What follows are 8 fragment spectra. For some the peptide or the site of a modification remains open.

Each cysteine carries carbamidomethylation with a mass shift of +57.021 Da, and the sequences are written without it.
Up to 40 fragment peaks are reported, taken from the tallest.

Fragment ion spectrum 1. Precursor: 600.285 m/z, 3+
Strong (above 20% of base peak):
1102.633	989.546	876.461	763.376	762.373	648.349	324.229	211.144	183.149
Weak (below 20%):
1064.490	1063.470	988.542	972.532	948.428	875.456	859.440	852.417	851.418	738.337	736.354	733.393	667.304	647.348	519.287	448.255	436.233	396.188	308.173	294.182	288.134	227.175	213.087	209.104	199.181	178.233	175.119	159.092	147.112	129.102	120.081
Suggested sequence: AHVGAWNPDLAEEDFK
Reliability: probable, 90%
Alternative assignments: nothing close
Theoretical neutral mass: 1797.8322 Da; Stretches of unproven order: A1-H2, G4-A5, W6-N7, P8-D9, E12-D14
Peak identities: 120.081 [immonium F]; 129.102 [y1-H2O]; 147.112 [y1]; 159.092 [immonium W]; 209.104 [b2]; 294.182 [y2]; 308.173 [b3]; 436.233 [b5]; 667.304 [y5]; 736.354 [b7]; 738.337 [y6]; 851.418 [y7]; 948.428 [b9]

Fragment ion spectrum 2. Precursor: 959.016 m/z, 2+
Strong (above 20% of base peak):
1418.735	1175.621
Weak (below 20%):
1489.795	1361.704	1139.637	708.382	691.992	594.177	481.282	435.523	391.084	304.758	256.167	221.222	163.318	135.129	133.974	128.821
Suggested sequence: ALAATAGSVPAALDWIFSR
Reliability: probable, 90%
Alternative assignments: nothing close
Theoretical neutral mass: 1916.0156 Da; Stretches of unproven order: A1-A3, A4-T5, S8-V9, P10-D14, W15-R19
Peak identities: 256.167 [b3]; 481.282 [b6-H2O]; 708.382 [y5]; 1175.621 [y10]; 1361.704 [y12]; 1418.735 [y13]; 1489.795 [y14]

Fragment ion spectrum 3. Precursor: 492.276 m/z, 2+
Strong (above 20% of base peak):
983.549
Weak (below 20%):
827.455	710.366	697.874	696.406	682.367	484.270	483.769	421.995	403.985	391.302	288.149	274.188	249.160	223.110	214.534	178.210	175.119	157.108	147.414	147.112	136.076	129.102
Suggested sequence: RMPVPEVR
Reliability: secure, 99%
Alternative assignments: nothing close
Theoretical neutral mass: 982.5382 Da; Stretches of unproven order: R1-M2, P3-V4, P5-E6
Peak identities: 157.108 [y1-H2O]; 175.119 [y1]; 274.188 [y2]; 288.149 [b2]; 483.769 [precursor-NH3++]; 484.270 [b4]; 682.367 [a6]; 696.406 [y6]; 710.366 [b6]; 983.549 [precursor]

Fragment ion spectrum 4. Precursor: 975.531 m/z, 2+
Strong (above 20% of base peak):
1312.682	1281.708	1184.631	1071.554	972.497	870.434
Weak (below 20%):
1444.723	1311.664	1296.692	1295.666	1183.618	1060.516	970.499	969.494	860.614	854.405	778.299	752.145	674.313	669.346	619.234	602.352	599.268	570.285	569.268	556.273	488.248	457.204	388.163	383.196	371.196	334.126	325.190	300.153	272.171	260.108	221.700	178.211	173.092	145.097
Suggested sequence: AAIDAQVPIVPGTDGPVTTK
Reliability: probable, 90%
Alternative assignments: nothing close
Theoretical neutral mass: 1949.0470 Da; Stretches of unproven order: A1-D4, A5-Q6, P11-D14, G15-K20
Peak identities: 300.153 [int AID]; 371.196 [b4]; 570.285 [b6]; 602.352 [y6]; 669.346 [b7]; 972.497 [y10]; 1071.554 [y11]; 1184.631 [y12]; 1281.708 [y13]

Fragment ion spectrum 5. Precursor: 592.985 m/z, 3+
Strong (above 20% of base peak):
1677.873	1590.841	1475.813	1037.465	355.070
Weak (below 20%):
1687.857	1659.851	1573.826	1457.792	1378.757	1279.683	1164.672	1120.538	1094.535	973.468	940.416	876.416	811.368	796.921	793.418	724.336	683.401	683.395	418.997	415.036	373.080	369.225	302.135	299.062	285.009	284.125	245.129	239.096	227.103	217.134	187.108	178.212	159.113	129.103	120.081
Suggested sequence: VSDPVDRPVEWKPPR
Reliability: secure, 99%
Alternative assignments: nothing close
Theoretical neutral mass: 1775.9319 Da; Stretches of unproven order: R7-E10, W11-K12, P13-R15
Peak identities: 159.113 [a2]; 187.108 [b2]; 284.125 [b3-H2O]; 302.135 [b3]; 369.225 [y3]; 683.401 [y5]; 1164.672 [y9]; 1279.683 [y10]; 1378.757 [y11]; 1457.792 [y12-H2O]; 1475.813 [y12]; 1573.826 [y13-NH3]; 1590.841 [y13]; 1659.851 [y14-H2O]; 1677.873 [y14]

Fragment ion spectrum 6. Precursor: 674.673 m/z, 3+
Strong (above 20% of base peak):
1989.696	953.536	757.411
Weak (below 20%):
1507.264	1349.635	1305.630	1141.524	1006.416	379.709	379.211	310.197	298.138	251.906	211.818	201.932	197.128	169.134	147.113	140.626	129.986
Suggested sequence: NKEPVGAEDEPVPAEIAEK
Reliability: uncertain, 60%
Alternative assignments: nothing close
Peak identities: 147.113 [y1]; 169.134 [int PV-CO]; 197.128 [int PV]; 298.138 [int PAE]; 379.211 [y7++]; 757.411 [y7]; 953.536 [y9]

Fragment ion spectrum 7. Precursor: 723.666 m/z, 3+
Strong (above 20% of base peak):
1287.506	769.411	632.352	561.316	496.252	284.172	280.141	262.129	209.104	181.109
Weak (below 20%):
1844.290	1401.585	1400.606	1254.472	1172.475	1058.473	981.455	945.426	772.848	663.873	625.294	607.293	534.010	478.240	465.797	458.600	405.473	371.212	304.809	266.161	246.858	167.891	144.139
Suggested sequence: HAAPALAHIDDTDTDEPDHK
Reliability: secure, 99%
Alternative assignments: nothing close
Theoretical neutral mass: 2167.9770 Da; Stretches of unproven order: H1-A2, P4-L6, D11-T12, D13-D15, P17-D18, H19-K20
Peak identities: 181.109 [a2]; 209.104 [b2]; 262.129 [b3-H2O]; 266.161 [y2-H2O]; 280.141 [b3]; 284.172 [y2]; 478.240 [y4-H2O]; 496.252 [y4]; 561.316 [b6]; 607.293 [b12++]; 625.294 [y5]; 632.352 [b7]; 769.411 [b8]; 772.848 [b15++]; 945.426 [y17++]; 1172.475 [y10]; 1287.506 [y11]

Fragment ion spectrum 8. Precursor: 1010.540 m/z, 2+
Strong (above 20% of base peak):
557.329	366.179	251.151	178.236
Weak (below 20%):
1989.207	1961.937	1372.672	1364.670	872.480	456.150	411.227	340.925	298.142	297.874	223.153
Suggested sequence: LHDLGLSGNQLSEVPEAIK
Reliability: probable, 90%
Alternative assignments: nothing close
Theoretical neutral mass: 2019.0637 Da; Stretches of unproven order: L1-H2, L4-L11, S12-E13, P15-K19
Peak identities: 223.153 [a2]; 251.151 [b2]; 298.142 [int PEA]; 366.179 [b3]; 411.227 [int PEAI]; 557.329 [y5]; 872.480 [y8]; 1364.670 [b13]

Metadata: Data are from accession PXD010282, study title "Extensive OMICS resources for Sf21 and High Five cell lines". The study covers Spodoptera frugiperda and Trichoplusia ni. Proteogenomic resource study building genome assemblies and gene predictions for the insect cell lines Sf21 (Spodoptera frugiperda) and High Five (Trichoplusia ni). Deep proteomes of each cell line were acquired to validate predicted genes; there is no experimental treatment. The peptides come from proteins digested with trypsin. Note that fragments of known charge are reported as if singly charged.